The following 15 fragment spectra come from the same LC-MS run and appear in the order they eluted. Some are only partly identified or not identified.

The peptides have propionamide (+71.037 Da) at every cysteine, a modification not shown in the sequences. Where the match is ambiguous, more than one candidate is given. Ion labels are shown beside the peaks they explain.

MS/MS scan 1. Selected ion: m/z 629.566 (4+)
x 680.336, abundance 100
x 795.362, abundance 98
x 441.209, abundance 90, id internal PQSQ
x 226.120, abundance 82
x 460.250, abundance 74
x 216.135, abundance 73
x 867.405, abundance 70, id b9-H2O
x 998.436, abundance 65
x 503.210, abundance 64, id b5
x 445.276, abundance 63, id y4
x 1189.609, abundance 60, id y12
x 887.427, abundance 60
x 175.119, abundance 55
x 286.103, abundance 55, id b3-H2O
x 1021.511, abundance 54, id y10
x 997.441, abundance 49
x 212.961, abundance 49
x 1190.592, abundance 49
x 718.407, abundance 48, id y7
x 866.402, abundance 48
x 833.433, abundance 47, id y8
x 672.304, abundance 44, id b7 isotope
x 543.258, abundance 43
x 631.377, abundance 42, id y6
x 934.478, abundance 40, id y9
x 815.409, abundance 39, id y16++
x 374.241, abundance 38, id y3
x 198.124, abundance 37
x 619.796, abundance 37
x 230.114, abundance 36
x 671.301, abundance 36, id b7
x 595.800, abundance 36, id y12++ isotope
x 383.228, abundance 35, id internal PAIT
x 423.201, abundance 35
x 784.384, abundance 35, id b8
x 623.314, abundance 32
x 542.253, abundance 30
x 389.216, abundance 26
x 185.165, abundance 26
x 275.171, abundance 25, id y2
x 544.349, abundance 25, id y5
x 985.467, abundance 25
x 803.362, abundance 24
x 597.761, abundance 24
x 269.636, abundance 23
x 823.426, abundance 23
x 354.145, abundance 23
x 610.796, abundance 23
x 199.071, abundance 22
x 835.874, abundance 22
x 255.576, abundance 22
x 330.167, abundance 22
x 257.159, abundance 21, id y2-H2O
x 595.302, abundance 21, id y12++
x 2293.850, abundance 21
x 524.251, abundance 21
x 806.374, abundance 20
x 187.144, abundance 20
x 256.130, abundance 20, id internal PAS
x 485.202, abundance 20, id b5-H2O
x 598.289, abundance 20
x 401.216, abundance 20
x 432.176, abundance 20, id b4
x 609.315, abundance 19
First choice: DSTQAPAITPQSQPASTDSSVAVQK as its M+1 isotope
Chance of being right: 0.99
Backbone bonds with an ion: 15 of 24; Stretches of unproven order: D1-Q4, P6-A7, P10-Q13, P14-A15, Q24-K25

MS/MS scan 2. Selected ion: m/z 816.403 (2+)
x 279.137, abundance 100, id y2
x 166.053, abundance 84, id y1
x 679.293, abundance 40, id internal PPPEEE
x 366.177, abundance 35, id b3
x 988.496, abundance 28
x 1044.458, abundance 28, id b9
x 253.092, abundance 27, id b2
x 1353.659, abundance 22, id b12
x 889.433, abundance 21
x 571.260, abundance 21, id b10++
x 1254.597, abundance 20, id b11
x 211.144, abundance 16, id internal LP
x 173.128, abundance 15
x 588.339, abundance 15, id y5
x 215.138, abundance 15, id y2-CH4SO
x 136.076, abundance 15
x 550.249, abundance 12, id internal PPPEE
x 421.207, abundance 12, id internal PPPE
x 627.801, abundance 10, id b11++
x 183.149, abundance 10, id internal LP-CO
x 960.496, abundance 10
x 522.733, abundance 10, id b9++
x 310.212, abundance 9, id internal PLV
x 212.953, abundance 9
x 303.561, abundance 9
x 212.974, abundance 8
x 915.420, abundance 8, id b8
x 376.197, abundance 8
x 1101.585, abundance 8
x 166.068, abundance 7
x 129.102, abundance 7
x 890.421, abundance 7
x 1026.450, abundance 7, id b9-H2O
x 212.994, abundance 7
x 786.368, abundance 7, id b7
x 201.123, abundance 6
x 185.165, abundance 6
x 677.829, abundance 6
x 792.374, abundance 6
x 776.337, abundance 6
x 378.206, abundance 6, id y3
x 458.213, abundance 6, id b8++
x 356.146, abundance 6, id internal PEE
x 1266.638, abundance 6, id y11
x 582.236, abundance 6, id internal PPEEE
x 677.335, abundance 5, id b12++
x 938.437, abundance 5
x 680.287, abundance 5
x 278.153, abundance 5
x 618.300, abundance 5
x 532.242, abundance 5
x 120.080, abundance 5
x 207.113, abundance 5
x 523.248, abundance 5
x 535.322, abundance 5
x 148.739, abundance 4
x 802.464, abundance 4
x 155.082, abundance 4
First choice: DHLPPPEEEPLVLM(ox)
Chance of being right: 0.99
Backbone bonds with an ion: 9 of 13; Stretches of unproven order: D1-H2, P4-E7

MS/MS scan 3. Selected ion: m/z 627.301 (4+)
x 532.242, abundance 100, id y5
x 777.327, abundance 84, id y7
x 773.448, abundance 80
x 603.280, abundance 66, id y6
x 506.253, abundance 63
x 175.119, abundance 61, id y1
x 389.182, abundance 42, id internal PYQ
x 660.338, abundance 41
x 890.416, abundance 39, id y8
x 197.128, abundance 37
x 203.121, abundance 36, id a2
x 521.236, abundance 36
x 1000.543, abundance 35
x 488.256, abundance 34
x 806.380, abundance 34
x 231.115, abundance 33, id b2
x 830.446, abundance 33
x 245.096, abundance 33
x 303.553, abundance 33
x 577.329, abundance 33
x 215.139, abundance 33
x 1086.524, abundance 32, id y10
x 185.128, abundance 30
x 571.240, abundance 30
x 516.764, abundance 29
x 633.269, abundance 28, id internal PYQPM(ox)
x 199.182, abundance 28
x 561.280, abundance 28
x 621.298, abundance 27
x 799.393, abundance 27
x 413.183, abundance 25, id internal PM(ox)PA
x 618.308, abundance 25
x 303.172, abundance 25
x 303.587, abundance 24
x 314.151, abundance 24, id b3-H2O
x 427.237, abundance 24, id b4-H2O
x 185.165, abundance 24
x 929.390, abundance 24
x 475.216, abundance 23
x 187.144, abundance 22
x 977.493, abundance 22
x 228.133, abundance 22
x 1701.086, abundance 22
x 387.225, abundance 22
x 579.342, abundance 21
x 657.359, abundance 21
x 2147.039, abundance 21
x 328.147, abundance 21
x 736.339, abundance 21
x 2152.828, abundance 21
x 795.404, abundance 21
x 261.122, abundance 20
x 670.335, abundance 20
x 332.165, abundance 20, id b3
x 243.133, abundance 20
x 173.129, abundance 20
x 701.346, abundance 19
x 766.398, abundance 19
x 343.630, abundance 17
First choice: VMTIPYQPM(ox)PASSPVICAGGQDR as its M+1 isotope
Chance of being right: 0.50
Other candidates: VMTIPYQ(deam)PM(ox)PASSPVICAGGQDR, probability 0.35
A deamidated peptide is hard to tell from a heavier isotope of the unmodified one.

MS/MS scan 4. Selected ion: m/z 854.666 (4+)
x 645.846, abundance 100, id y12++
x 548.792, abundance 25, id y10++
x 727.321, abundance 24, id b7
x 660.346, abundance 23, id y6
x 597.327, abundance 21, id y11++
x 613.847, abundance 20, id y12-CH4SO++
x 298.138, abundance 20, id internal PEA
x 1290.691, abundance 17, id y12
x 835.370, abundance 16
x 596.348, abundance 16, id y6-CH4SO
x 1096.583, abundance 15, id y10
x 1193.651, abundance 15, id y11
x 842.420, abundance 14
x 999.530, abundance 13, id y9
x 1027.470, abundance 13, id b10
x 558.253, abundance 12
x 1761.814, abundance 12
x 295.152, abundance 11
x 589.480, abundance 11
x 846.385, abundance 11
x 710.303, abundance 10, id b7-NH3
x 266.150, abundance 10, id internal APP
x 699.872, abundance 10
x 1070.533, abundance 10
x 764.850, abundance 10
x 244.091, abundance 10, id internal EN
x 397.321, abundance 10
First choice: SAENPEVTAQQEVDTDLPEAPPPPLEPAVM(ox)AR as its M+1 isotope
Chance of being right: 0.55

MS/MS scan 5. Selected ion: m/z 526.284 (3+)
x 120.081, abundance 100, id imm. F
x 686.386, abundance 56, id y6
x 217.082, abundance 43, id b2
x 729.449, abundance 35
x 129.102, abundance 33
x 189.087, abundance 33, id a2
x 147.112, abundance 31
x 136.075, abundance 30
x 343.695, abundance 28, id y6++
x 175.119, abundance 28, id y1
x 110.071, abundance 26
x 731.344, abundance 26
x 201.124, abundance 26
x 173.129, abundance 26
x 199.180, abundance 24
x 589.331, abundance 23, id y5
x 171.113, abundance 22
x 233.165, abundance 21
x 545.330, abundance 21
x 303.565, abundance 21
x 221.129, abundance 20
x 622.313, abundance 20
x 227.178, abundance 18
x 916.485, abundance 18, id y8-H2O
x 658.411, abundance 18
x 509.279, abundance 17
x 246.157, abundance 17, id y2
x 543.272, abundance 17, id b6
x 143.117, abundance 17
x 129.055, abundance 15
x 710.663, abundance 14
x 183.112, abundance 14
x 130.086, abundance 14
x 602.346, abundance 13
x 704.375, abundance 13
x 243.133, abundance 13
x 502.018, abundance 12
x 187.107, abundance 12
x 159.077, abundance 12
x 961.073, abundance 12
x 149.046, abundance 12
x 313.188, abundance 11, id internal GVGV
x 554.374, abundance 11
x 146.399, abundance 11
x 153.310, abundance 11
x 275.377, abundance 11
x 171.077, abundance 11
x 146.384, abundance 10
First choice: SELGVGVFTPTIEAR as its M+1 isotope
Chance of being right: 0.85
Backbone bonds with an ion: 6 of 14; Stretches of unproven order: S1-E2, L3-G6, V7-T9, T11-E13

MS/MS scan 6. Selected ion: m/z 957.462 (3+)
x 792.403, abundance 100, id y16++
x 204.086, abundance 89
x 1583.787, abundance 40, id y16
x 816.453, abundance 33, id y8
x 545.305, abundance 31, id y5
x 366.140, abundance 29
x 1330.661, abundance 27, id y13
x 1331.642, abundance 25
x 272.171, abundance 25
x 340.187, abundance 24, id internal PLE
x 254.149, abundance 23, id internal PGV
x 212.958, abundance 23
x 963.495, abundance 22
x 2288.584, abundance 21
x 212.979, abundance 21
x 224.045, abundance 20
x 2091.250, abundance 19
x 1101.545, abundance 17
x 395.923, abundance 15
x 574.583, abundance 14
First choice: ECGVGDVSQPLEPGVGNDDLSALGLEAR as its M+2 isotope
Chance of being right: 0.60

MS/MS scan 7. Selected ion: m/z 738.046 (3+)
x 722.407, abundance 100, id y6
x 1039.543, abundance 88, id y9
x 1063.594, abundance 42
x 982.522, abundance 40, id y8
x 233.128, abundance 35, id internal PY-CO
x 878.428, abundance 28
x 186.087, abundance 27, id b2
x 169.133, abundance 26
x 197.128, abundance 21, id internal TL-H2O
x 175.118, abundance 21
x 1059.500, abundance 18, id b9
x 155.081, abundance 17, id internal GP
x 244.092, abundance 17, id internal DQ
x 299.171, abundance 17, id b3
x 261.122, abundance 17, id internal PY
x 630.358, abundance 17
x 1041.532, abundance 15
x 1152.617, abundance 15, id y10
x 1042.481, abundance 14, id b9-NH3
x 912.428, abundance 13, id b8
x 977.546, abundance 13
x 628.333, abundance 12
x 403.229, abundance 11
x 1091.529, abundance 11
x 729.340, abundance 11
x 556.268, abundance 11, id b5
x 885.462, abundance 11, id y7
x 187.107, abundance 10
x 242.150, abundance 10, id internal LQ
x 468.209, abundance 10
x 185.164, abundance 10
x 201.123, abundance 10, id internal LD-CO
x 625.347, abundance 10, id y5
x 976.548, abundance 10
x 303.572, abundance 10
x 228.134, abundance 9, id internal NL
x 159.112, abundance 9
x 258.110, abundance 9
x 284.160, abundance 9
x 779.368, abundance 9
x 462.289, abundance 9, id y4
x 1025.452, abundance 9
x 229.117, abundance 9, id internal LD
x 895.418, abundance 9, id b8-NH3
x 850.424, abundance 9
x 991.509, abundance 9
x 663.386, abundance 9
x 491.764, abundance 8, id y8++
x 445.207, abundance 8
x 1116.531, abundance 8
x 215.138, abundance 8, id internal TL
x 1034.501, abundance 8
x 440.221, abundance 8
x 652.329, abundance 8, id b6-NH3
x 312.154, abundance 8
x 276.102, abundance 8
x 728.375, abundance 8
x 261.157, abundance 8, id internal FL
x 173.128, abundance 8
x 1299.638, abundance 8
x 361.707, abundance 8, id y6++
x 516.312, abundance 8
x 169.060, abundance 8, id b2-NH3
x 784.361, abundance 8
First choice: ANLQELDQFLGPYPYTTLK as its M+1 isotope
Chance of being right: 0.98
Backbone bonds with an ion: 11 of 18; Stretches of unproven order: A1-N2, Q4-E5, L6-Q8, T16-K19

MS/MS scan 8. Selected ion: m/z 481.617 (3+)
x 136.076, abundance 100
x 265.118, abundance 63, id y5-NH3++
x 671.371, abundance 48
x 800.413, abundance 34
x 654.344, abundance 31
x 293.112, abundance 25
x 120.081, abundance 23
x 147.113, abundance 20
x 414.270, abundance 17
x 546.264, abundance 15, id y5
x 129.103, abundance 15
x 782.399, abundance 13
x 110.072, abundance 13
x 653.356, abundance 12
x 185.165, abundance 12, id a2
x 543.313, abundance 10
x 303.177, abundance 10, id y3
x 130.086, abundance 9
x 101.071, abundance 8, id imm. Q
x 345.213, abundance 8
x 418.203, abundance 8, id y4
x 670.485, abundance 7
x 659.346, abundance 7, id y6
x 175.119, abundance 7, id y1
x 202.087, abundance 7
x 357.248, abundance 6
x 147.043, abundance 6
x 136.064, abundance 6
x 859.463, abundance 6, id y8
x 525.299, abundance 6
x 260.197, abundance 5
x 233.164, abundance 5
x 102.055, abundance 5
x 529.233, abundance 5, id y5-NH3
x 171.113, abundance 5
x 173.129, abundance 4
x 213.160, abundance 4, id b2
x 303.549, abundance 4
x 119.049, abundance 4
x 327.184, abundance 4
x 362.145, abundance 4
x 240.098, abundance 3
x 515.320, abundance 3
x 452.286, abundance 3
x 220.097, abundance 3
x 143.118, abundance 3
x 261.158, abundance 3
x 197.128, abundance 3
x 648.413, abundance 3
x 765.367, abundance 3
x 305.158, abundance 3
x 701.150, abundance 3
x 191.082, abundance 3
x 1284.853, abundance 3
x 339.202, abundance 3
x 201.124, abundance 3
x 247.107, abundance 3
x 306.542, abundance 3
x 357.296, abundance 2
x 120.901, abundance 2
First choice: VLGLTVSLIQDAGR as its M+1 isotope
Chance of being right: 0.99
Backbone bonds with an ion: 7 of 13; Stretches of unproven order: V1-L2, G3-V6, S7-L8, A12-G13

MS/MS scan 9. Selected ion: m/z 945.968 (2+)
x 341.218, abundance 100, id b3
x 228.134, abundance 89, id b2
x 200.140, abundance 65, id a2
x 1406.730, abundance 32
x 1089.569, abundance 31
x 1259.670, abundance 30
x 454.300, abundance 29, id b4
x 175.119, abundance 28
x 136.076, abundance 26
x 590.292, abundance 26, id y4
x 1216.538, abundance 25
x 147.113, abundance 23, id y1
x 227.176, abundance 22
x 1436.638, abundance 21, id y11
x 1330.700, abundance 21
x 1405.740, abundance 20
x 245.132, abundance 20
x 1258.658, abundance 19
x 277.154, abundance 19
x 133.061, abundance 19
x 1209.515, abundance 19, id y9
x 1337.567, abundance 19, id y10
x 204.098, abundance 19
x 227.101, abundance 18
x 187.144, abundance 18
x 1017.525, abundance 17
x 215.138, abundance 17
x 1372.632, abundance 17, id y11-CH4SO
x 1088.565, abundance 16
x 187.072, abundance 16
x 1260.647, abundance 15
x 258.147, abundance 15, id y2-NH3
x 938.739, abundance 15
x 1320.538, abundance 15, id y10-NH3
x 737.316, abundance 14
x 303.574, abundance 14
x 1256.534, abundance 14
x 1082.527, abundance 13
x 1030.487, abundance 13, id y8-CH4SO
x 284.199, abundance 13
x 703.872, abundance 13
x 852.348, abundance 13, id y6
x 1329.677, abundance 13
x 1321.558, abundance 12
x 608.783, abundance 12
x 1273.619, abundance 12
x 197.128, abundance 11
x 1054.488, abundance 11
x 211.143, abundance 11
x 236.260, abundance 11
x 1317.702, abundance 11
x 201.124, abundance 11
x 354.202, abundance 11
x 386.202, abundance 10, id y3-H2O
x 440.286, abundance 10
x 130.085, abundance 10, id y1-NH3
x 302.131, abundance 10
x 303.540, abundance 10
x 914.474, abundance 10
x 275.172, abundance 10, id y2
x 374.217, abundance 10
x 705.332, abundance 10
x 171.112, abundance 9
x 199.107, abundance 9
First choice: NILLVQDLEDM(ox)WEQK as its M+1 isotope
Chance of being right: 0.98
Backbone bonds with an ion: 9 of 14; Stretches of unproven order: N1-I2, D7-E9, D10-M11, W12-E13

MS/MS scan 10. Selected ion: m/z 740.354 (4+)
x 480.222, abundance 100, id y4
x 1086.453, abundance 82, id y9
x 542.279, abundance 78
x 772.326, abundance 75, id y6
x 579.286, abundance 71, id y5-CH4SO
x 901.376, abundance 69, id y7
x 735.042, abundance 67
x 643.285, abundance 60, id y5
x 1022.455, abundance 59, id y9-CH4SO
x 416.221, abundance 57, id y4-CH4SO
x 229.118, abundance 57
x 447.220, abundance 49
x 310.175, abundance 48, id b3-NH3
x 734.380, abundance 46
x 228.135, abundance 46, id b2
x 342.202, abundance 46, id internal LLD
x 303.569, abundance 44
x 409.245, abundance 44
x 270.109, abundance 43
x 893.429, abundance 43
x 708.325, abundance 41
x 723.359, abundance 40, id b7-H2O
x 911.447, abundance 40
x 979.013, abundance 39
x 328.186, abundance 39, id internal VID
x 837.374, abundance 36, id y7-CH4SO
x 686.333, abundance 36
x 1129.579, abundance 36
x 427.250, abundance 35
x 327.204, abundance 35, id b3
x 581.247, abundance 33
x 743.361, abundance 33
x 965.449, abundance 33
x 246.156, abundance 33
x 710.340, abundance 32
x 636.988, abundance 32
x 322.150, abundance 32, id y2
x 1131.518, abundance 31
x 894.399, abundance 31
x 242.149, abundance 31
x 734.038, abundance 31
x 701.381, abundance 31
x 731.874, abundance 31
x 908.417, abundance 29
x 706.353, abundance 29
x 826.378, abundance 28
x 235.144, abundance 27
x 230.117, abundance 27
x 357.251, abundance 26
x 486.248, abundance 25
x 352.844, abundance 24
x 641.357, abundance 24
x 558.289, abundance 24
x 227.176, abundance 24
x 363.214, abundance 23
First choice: QVVIDGETCLLDILDTAGQEEYSAM(ox)R as its M+2 isotope
Chance of being right: 0.65
Other candidates: Q(deam)VVIDGETCLLDILDTAGQEEYSAM(ox)R as its M+1 isotope, probability 0.20
A deamidated peptide is hard to tell from a heavier isotope of the unmodified one.

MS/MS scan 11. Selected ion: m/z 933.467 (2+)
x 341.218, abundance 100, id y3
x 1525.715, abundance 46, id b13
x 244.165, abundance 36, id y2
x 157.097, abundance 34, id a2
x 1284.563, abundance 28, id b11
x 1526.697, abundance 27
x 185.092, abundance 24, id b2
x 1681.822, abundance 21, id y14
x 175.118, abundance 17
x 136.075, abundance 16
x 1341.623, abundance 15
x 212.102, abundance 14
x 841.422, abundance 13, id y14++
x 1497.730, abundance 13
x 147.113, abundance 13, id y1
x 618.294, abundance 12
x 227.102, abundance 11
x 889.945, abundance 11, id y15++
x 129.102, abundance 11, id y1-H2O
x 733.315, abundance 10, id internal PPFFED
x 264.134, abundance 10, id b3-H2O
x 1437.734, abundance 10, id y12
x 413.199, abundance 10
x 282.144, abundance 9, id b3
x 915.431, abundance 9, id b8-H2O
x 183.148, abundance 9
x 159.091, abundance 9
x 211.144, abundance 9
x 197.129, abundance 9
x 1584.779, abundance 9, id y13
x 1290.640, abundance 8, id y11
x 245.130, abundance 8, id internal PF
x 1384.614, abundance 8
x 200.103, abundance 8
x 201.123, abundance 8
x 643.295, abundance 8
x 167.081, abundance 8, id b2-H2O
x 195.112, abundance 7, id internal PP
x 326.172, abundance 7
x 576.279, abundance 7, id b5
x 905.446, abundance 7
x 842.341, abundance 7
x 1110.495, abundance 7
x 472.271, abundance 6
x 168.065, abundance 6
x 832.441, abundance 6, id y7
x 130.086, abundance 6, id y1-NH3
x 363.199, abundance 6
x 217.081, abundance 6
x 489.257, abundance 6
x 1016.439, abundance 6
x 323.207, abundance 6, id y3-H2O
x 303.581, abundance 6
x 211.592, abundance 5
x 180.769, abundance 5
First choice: SPPFFEDLTLDLQPPK + a sodium ion in place of a proton (+21.982 Da) (site open)
Chance of being right: 0.90

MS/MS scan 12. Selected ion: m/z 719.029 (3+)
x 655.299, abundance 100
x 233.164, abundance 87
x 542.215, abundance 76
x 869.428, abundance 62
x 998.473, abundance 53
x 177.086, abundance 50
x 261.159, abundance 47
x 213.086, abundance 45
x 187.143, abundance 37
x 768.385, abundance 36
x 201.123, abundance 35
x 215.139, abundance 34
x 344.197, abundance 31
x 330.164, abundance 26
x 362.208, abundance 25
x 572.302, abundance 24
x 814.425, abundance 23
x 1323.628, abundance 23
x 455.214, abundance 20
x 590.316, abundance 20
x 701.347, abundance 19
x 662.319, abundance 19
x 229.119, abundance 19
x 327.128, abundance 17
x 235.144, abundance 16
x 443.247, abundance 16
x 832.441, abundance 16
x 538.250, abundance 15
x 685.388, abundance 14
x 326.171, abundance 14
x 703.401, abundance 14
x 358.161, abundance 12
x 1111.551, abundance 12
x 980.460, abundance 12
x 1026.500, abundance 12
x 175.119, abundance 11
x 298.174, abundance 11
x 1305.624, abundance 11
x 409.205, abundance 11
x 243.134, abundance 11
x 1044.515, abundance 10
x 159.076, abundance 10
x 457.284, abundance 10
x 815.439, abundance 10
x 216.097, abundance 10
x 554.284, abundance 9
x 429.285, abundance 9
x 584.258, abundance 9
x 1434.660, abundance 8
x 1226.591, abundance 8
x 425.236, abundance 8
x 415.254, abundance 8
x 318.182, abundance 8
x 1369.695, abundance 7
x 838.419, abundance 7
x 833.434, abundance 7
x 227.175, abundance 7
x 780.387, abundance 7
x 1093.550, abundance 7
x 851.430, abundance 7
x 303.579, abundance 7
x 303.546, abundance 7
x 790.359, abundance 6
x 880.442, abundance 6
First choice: not identified

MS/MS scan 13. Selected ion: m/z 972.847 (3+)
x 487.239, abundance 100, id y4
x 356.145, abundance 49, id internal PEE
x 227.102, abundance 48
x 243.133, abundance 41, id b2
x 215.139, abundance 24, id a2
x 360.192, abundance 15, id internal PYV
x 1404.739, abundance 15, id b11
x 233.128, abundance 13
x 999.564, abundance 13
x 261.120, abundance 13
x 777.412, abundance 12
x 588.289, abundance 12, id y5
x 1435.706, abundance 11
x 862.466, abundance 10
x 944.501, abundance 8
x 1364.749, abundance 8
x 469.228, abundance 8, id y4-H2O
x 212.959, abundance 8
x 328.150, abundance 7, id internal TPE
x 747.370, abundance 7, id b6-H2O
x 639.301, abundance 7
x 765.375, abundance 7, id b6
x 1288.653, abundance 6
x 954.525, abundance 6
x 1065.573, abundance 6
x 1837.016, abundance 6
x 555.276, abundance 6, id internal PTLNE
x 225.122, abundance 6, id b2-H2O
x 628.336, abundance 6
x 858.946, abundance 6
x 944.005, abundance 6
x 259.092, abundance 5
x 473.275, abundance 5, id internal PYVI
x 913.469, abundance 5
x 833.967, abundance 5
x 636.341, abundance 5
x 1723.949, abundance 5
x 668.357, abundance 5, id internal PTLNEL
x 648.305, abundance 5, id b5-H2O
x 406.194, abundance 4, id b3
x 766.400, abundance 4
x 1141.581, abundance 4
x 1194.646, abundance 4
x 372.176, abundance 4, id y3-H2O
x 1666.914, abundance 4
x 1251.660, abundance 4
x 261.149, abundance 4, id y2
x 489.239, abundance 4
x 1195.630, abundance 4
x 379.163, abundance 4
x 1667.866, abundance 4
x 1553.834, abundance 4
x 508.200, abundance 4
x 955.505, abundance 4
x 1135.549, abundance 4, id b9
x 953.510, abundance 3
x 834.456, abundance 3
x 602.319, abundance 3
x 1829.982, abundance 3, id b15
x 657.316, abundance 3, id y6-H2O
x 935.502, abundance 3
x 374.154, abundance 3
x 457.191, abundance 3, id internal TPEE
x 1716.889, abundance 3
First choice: EIYPYVIQELRPTLNELGISTPEEL
Chance of being right: 0.90
Backbone bonds with an ion: 9 of 24; Stretches of unproven order: E1-I2, P4-V6, I7-E9, L10-R11, P12-N15, E16-S20, P22-E23, E24-L25

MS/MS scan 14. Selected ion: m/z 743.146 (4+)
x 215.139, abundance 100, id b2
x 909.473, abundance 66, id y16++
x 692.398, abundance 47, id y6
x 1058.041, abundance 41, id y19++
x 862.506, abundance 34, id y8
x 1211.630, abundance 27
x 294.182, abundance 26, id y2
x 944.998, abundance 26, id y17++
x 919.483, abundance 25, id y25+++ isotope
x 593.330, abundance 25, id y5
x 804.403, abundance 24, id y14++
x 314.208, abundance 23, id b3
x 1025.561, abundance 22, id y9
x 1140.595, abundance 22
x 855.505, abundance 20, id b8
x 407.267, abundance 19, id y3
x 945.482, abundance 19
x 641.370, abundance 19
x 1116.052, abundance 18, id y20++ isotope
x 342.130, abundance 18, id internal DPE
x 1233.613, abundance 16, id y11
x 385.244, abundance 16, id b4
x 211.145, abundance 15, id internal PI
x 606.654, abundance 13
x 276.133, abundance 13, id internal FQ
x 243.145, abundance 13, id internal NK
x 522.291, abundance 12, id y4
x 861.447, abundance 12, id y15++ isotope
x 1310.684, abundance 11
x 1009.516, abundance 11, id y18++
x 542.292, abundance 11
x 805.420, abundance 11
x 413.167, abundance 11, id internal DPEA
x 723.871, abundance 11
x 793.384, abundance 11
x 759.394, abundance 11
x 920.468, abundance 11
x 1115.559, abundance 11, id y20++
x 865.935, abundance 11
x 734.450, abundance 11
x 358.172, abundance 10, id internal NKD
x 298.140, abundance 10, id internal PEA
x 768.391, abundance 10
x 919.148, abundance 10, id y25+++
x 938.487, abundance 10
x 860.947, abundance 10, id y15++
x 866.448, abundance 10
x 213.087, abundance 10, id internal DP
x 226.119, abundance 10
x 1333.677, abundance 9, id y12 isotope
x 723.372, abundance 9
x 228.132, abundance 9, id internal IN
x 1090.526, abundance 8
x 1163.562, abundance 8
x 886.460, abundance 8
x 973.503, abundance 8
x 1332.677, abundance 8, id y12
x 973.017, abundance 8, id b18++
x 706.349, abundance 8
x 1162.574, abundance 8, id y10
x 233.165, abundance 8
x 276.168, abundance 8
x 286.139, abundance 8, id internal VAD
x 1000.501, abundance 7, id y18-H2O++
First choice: TIVAINKDPEAPIFQVADYGIVADLFK with a sodium ion in place of a proton (+21.982 Da) (unlocalised)
Chance of being right: 0.90

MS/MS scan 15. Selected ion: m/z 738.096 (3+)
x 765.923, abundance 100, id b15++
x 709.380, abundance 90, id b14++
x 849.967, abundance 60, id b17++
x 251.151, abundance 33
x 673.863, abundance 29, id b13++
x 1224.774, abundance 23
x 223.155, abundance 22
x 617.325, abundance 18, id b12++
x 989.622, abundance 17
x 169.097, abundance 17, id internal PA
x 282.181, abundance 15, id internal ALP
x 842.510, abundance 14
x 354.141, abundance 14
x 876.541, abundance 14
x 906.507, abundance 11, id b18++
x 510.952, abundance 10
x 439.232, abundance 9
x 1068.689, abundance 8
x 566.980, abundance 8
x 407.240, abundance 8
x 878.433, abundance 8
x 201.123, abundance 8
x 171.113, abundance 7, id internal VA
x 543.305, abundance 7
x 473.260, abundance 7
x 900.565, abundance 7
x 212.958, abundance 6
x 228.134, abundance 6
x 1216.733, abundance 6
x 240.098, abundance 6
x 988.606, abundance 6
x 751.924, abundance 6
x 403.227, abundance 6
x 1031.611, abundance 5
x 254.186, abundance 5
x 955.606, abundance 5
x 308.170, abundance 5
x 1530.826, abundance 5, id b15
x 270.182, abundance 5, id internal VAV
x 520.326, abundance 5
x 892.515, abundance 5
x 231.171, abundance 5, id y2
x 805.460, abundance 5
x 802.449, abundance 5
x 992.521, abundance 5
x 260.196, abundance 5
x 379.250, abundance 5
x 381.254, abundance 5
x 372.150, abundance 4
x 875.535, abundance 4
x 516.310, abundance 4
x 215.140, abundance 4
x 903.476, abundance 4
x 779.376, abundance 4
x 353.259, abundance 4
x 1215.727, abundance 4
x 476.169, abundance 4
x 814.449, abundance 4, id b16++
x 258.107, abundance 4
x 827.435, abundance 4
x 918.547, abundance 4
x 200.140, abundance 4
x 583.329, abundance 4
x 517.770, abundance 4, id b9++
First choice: RDELLAQHAAGALALPALVAVL
Chance of being right: 0.90
Backbone bonds with an ion: 9 of 21; Stretches of unproven order: R1-A9, A10-A12, V19-A20, V21-L22

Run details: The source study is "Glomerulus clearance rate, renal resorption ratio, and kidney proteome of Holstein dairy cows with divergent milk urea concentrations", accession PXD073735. The origin of the sample is Bos taurus. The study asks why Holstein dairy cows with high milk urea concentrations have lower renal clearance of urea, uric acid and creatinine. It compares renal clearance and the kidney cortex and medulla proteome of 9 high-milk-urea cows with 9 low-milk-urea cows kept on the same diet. Sample details: strain: German Holstein; material: kidney cortex and medulla; medium: total mixed ration, 15% crude protein. Enzymatic digestion was performed using trypsin. MS/MS acquired on Q Exactive HF.